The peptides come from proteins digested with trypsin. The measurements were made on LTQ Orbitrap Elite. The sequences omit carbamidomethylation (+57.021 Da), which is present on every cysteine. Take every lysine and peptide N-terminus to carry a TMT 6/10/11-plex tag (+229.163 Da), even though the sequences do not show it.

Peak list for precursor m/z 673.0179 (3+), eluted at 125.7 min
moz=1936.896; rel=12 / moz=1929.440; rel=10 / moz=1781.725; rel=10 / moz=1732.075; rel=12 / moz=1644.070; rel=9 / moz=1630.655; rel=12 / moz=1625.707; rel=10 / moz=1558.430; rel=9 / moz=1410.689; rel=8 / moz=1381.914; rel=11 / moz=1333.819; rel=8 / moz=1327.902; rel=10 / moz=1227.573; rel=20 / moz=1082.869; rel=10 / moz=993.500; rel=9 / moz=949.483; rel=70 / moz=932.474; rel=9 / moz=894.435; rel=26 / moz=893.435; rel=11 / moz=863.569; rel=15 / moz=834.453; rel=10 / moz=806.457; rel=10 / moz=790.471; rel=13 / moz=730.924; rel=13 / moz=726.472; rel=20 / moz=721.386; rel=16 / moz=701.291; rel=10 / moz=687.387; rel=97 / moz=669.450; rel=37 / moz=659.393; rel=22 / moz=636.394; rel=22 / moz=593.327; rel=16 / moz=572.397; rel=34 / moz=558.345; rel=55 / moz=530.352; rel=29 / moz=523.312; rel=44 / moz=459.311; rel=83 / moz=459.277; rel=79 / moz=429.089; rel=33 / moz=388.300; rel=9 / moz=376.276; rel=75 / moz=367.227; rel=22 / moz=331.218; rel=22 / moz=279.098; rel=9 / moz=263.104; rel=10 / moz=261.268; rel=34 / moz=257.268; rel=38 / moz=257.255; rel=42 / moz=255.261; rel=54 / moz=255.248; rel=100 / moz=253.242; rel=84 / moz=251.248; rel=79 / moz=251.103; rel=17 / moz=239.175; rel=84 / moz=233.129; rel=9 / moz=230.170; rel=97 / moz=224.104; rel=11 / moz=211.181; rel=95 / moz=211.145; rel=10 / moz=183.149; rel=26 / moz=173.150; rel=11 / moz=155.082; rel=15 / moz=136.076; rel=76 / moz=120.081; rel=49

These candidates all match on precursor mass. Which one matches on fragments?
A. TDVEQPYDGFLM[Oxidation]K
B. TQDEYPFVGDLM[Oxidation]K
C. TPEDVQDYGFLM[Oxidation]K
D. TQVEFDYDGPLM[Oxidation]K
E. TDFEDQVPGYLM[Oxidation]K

D
Matched b and y ions stand at 4 for A, 5 for B, 4 for C, 12 for D and 4 for E.

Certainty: 99%
Assignments:
mz,ion
376.28,y1
523.31,y2
636.39,y3
367.23,y4^2
790.47,y5
331.22,b1
459.28,b2
558.35,b3
687.39,b4
834.45,b5
949.48,b6
1227.57,b8
459.31,y2-CH4SO
572.40,y3-CH4SO
669.45,y4-CH4SO
726.47,y5-CH4SO
530.35,a3
659.39,a4
806.46,a5
120.08,immonium F
136.08,immonium Y
230.17,whole tag